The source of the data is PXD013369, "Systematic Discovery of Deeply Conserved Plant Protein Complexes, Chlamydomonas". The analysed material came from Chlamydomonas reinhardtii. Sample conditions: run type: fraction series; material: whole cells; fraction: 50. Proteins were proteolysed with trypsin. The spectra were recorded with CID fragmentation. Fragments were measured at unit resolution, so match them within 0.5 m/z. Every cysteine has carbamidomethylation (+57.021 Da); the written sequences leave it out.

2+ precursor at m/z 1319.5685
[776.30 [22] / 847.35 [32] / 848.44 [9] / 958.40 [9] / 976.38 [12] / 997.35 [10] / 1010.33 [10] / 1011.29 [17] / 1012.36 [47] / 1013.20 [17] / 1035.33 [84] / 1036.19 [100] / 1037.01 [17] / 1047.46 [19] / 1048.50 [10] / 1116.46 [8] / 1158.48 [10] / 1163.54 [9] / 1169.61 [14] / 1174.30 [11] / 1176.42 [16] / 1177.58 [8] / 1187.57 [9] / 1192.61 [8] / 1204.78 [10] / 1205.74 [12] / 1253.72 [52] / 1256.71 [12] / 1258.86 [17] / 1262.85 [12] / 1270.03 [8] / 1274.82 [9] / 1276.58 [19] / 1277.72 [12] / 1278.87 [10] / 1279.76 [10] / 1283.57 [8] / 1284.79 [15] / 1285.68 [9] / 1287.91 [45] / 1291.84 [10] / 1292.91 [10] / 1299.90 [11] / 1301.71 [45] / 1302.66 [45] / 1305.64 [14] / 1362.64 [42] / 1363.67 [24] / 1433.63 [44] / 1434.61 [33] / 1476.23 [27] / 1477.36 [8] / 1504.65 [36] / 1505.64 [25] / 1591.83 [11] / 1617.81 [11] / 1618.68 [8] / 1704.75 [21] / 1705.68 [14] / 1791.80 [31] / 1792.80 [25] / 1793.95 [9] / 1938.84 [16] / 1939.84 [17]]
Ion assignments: 776.30 (y8) | 976.38 (y10) | 1047.46 (y11) | 1176.42 (y12) | 1362.64 (y14) | 1433.63 (y15) | 1504.65 (y16) | 1617.81 (y17) | 1704.75 (y18) | 1791.80 (y19) | 1938.84 (y20) | 1262.85 (y27^2+) | 1276.58 (b15) | 1591.83 (b18) | 958.40 (y10-H2O) | 1158.48 (y12-H2O) | 1253.72 (y27-H2O^2+) | 1116.46 (b13-H2O) | 1187.57 (b14-H2O) | 847.35 (y9 or b10) | 1305.64 (y13 or a16) | 1048.50 (y11 M+1) | 1177.58 (y12 M+1) | 1277.72 (b15 M+1) | 1363.67 (y14 M+1) | 1434.61 (y15 M+1) | 1505.64 (y16 M+1) | 1618.68 (y17 M+1) | 1705.68 (y18 M+1) | 1792.80 (y19 M+1) | 1939.84 (y20 M+1)
Call: GGGGAM(+15.99)GPVFSSLAAGEEAEAGGEGDEGR (0.99)
PTMs: oxidation on M6
Molecular formula: C106H164N32O45S
Calculated mass: 2637.1249 Da
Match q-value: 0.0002
Protein: ACB domain-containing protein (CHLRE_14g627800v5, A0A2K3CYG7)
Protein's organism: Chlamydomonas reinhardtii
Order not shown by the fragments: G3-V9, G16-E17, E20-A21, G22-R29